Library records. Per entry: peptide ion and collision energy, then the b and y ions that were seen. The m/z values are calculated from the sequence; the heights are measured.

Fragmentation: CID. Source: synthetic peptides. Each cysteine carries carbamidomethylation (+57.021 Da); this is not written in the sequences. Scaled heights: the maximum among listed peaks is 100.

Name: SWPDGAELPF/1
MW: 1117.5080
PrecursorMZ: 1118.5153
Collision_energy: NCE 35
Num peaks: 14
371.17 2 b3
376.22 1 y3
486.20 1 b4
505.27 1 y4
543.22 1 b5
576.30 1 y5
614.26 3 b6
633.32 2 y6
743.30 10 b7
748.35 1 y7
845.40 57 y8
856.38 100 b8
953.44 7 b9
1031.48 1 y9

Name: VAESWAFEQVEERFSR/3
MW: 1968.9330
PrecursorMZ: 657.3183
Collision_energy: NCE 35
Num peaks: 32
205.11 1 y3 2+
262.15 1 y2
283.16 1 y4 2+
300.16 5 b3
347.69 2 y5 2+
387.19 5 b4
409.22 1 y3
412.21 4 y6 2+
461.74 4 y7 2+
525.77 10 y8 2+
565.32 2 y4
573.27 10 b5
590.29 12 y9 2+
644.30 7 b6
663.83 28 y10 2+
694.36 1 y5
699.34 98 y11 2+
781.37 1 b13 2+
792.38 63 y12 2+
823.41 1 y6
835.90 100 y13 2+
898.42 1 b15 2+
920.41 1 b8
922.47 1 y7
935.94 58 y15 2+
1048.47 1 b9
1050.53 1 y8
1147.54 1 b10
1179.58 1 y9
1276.58 1 b11
1326.64 1 y10
1405.63 1 b12

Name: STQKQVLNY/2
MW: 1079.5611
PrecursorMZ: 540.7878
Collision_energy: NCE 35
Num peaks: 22
182.08 11 y1
189.09 4 b2
223.12 1 b4 2+
287.15 1 b5 2+
296.12 53 y2
317.15 2 b3
336.69 1 b6 2+
382.72 1 y6 2+
409.21 26 y3
445.24 4 b4
446.75 28 y7 2+
450.25 63 b8 2+
497.27 2 y8 2+
508.28 10 y4
573.30 9 b5
636.34 6 y5
672.37 47 b6
764.43 13 y6
785.45 100 b7
892.49 13 y7
899.49 24 b8
993.54 1 y8

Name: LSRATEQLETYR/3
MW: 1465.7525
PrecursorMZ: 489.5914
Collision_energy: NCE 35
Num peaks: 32
169.59 1 y2 2+
175.12 5 y1
201.12 1 b2
220.12 1 y3 2+
265.16 1 b5 2+
284.64 2 y4 2+
329.68 7 b6 2+
338.18 20 y2
341.18 14 y5 2+
357.22 1 b3
393.71 33 b7 2+
405.21 13 y6 2+
428.26 5 b4
439.23 52 y3
450.25 52 b8 2+
514.77 21 b9 2+
520.26 1 y8 2+
529.31 6 b5
555.77 1 y9 2+
565.30 6 b10 2+
568.27 100 y4
633.83 6 y10 2+
646.83 2 b11 2+
658.35 19 b6
677.34 10 y11 2+
681.36 43 y5
786.41 29 b7
809.42 4 y6
899.49 6 b8
938.46 1 y7
1028.54 1 b9
1039.51 1 y8